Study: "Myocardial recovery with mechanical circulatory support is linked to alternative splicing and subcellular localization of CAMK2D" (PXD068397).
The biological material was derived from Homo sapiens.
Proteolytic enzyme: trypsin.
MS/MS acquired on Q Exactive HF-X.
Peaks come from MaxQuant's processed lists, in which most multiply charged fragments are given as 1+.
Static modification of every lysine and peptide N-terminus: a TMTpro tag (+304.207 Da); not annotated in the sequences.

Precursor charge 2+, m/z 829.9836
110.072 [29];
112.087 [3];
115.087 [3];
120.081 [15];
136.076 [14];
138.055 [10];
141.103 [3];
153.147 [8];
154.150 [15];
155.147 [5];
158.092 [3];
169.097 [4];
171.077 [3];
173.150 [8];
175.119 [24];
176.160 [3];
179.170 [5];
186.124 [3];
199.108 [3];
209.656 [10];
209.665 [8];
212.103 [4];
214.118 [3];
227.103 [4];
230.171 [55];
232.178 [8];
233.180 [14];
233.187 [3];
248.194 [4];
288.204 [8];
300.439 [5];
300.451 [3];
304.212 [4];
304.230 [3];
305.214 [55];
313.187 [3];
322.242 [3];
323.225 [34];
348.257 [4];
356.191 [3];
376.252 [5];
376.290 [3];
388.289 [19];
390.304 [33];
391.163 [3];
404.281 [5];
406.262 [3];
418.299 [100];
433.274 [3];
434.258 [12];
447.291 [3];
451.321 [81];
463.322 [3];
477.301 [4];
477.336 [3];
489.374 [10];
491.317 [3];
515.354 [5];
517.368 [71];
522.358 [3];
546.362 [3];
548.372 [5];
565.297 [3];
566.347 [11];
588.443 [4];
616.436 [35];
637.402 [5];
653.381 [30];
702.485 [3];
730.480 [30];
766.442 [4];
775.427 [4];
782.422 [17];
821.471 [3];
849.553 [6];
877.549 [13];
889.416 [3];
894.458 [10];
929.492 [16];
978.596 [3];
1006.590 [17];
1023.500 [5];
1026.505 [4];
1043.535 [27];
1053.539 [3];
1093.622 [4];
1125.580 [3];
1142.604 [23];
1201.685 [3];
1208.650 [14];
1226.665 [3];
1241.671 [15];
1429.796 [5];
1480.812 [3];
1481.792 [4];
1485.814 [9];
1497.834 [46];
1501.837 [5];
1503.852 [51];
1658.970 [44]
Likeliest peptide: LVVNFESDK (high, 99%)
Elemental formula: C63[13C]14H125N13[15N]4O22 | Calculated monoisotopic mass: 1657.9536 Da | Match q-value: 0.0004 | Protein: Protein-glutamine gamma-glutamyltransferase 2 (TGM2, P21980) | Protein positions: 664-672 | Taxon: Homo sapiens | Neutral mass: 1657.953 Da | Stretches of unproven order: none
Annotated peaks:
- imm F, 120.081
- int VN-CO, 186.124
- int VN, 214.118
- intact tag, 305.214
- int VVN, 313.187
- a1, 390.304
- int NFE, 391.163
- b1, 418.299
- y1, 451.321
- a2, 489.374
- b2, 517.368
- y2, 566.347
- a3, 588.443
- b3, 616.436
- y3, 653.381
- a4, 702.485
- b4, 730.480
- y4, 782.422
- prec-NH3++, 821.471
- a5, 849.553
- b5, 877.549
- y5, 929.492
- a6, 978.596
- b6, 1006.590
- y6-NH3, 1026.505
- y6, 1043.535
- b7, 1093.622
- y7-NH3, 1125.580
- y7, 1142.604
- b8, 1208.650
- y8, 1241.671
- prec, 1658.970